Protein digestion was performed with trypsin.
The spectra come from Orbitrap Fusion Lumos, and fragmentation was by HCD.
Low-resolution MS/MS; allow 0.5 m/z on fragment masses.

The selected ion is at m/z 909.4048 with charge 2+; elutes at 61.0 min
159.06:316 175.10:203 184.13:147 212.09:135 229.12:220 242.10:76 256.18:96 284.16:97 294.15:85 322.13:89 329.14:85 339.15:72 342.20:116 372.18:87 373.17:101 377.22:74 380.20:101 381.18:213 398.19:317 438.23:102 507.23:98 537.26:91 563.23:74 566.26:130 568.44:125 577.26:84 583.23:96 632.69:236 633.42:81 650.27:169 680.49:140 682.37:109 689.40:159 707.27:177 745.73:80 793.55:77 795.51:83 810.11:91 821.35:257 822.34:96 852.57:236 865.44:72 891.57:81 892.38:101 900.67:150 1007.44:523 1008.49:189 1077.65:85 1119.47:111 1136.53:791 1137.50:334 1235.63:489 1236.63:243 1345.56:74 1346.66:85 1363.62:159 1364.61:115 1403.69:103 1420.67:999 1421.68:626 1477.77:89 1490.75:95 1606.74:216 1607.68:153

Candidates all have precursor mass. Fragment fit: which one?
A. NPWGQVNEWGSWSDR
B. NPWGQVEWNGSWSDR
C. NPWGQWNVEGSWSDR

B

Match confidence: high
Peak annotations: {"y1": 175.10, "y3": 377.22, "y4": 563.23, "y5": 650.27, "y6": 707.27, "y7": 821.35, "y8": 1007.44, "y9": 1136.53, "y10": 1235.63, "y11": 1363.62, "y12": 1420.67, "y13": 1606.74, "y14^2+": 852.57, "b2": 212.09, "b3": 398.19, "b5": 583.23, "b6": 682.37, "y6-H2O": 689.40, "y9-NH3": 1119.47, "y11-H2O": 1345.56, "y11-NH3": 1346.66, "y12-NH3": 1403.69, "b3-H2O": 380.20, "b3-NH3": 381.18, "b4-NH3": 438.23, "b5-NH3": 566.26, "b7-H2O": 793.55, "a2": 184.13, "precursor-H2O^2+": 900.67, "Imm-W": 159.06, "y7 isotope": 822.34, "y8 isotope": 1008.49, "y9 isotope": 1137.50, "y10 isotope": 1236.63, "y11 isotope": 1364.61, "y12 isotope": 1421.68, "y13 isotope": 1607.68}